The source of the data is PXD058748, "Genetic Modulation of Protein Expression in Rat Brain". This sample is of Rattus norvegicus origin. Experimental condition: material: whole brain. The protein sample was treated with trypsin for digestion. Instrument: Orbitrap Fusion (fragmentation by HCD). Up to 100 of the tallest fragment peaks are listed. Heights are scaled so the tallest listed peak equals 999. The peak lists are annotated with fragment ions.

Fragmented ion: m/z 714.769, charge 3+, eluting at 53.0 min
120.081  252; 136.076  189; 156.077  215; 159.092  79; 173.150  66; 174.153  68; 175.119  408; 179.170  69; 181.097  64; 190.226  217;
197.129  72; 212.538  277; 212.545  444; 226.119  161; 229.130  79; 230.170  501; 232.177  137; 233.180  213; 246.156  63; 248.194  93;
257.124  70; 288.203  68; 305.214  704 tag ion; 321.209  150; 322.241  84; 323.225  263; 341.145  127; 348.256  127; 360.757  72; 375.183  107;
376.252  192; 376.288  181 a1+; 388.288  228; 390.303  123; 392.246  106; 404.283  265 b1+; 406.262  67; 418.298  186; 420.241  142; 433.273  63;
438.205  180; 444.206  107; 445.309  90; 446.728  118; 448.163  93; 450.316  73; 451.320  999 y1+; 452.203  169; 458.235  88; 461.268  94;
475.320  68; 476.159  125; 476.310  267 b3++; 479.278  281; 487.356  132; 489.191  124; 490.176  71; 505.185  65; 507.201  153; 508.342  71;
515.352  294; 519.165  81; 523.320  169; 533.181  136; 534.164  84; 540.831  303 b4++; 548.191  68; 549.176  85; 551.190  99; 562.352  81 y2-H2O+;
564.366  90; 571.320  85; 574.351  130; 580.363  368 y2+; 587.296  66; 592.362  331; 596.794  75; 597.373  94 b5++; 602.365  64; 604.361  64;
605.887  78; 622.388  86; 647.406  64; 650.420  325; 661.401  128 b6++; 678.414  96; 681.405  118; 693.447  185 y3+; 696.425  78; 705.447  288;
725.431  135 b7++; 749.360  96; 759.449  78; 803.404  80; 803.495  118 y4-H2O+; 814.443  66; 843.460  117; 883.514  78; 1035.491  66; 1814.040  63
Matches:
* [TMTpro]-VK[TMTpro]DEIQQLEK[TMTpro]: high, 99%
Monoisotopic mass: 2141.2878 Da
Matched intensity: 25%
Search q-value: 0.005
Precursor neutral mass: 2141.285 Da
Residues the ladder does not order: K2-D3